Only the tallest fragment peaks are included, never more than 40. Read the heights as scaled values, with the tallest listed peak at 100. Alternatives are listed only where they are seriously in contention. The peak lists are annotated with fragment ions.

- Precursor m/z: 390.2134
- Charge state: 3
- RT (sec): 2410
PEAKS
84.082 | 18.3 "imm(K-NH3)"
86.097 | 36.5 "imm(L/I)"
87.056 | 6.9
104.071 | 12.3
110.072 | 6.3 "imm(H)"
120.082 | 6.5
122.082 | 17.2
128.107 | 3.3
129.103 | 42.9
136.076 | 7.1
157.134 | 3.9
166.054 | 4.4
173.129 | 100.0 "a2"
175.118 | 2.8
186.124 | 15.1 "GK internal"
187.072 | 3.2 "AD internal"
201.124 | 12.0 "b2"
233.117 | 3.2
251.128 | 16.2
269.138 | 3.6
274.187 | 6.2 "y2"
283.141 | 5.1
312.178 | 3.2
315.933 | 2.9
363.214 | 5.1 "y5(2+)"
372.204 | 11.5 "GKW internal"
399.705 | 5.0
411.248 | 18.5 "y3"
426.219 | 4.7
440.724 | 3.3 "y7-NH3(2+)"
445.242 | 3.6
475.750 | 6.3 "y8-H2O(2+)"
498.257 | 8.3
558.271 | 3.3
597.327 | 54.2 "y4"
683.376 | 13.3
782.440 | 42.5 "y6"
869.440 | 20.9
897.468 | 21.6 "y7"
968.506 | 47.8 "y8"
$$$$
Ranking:
1. SLADGKWHRV - 0.99
Mods: none; Elemental formula: C52H81N17O14; Share of listed intensity explained: 67%; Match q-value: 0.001; Organism: Homo sapiens; Measured neutral mass: 1167.618 Da; Residues whose order the peaks leave open: S1-L2, R9-V10

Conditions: The biological material was derived from Homo sapiens. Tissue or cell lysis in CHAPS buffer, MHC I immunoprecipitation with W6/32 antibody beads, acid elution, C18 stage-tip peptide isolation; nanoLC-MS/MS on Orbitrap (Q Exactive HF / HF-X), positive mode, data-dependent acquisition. Conditions of this sample: extract: MHC class I immunoprecipitated peptides. Protease digestion: not performed.